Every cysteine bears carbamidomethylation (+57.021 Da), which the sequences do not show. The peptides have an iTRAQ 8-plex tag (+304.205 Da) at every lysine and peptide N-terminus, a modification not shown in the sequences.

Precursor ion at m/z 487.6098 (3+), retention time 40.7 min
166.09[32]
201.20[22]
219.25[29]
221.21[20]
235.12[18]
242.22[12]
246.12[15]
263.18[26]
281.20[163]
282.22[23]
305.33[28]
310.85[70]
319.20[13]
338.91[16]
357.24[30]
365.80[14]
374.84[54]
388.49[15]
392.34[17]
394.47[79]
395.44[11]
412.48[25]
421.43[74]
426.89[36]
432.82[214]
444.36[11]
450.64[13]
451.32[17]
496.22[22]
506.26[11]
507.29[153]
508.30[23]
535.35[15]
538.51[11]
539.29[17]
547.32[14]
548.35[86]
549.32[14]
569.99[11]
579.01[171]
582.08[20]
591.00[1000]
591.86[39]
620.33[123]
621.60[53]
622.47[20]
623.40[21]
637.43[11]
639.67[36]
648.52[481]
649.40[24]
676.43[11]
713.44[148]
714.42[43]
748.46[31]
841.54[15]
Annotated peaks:
- y1, 166.09
- y2-H2O, 263.18
- y2, 281.20
- y3²⁺, 357.24
- b4²⁺, 374.84
- y4²⁺, 421.43
- b2, 507.29
- b2 M+1, 508.30
- b5²⁺, 591.00
- b3, 620.33
- b6²⁺, 648.52
- y3, 713.44
- y3 M+1, 714.42
- b4, 748.46
- y4, 841.54
Best hit: SDLQKDF - 0.99
Modifications: only the fixed ones
Formula: C51[13C]14H105N15[15N]2O20
Precursor mass error: -3.9 ppm
Intensity explained: 64%

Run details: Species of origin: Rattus rattus. The sample: material: INS-1E insulinoma cells; strain: INS-1E. The proteins had been digested by trypsin. The mass spectrometer used was LTQ Orbitrap Velos, with CID as the fragmentation method. Expect fragment mass errors of up to 0.5 m/z.